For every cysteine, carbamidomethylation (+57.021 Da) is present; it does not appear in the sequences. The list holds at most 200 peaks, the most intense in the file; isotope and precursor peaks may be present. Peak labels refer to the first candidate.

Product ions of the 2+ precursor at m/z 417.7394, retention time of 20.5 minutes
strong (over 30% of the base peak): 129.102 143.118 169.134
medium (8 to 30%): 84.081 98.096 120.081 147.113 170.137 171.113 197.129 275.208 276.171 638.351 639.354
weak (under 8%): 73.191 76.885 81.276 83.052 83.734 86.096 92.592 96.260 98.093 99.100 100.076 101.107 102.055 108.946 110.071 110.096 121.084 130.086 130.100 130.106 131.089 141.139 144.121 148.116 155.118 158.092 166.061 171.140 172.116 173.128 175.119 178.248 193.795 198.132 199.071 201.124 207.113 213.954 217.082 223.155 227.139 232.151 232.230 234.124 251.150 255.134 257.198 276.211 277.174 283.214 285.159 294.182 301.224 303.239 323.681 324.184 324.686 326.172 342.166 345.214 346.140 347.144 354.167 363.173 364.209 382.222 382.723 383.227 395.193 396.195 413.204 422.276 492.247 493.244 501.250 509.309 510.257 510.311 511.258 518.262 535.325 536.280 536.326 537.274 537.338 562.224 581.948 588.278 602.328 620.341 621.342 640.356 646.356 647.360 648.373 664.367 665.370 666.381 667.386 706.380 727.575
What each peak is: 147.113 = y(1) +K, 275.208 = y(2) +K, 422.276 = y(3) +F, 509.309 = y(4) +S, 638.351 = y(5) +E, 197.129 = b(2) +[Delta:H(2)C(2)]-AV, 326.172 = b(3) +E, 413.204 = b(4) +S, 129.102 = y(1)-H2O, 130.086 = y(1)-NH3, 257.198 = y(2)-H2O, 620.341 = y(5)-H2O, 395.193 = b(4)-H2O, 169.134 = a(2), 199.071 = internal ES-H2O, 217.082 = internal ES, 276.171 = internal FK, 492.247 = internal ESFK, 84.081 = imm(K-NH3), 101.107 = imm(K), 102.055 = imm(E), 120.081 = imm(F), 121.084 = imm(F) iso1, 130.106 = y(1)-H2O iso1, 131.089 = y(1)-NH3 iso1, 148.116 = y(1) iso1, 170.137 = a(2) iso1, 171.140 = a(2) iso2, 198.132 = b(2) iso1, 276.211 = y(2) iso1, 277.174 = internal FK iso1, 396.195 = b(4)-H2O iso1, 510.311 = y(4) iso1, 621.342 = y(5)-H2O iso1, 639.354 = y(5) iso1, 640.356 = y(5) iso2
Top hit: [Delta:H(2)C(2)]-AVESFKK - 70%; alternatively another sequence or form - 30%
Neutral mass: 833.464 Da

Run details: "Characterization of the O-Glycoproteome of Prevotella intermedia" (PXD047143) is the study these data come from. Sample organism: Prevotella intermedia ATCC 25611 = DSM 20706. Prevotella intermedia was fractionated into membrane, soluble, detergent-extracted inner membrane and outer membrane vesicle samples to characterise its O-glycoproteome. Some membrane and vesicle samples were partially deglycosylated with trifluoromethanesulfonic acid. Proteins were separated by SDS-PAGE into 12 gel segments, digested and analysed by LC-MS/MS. Experimental condition: strain: ATCC 25611. Enzyme used for proteolysis: trypsin. The instrument used was Orbitrap Fusion Lumos.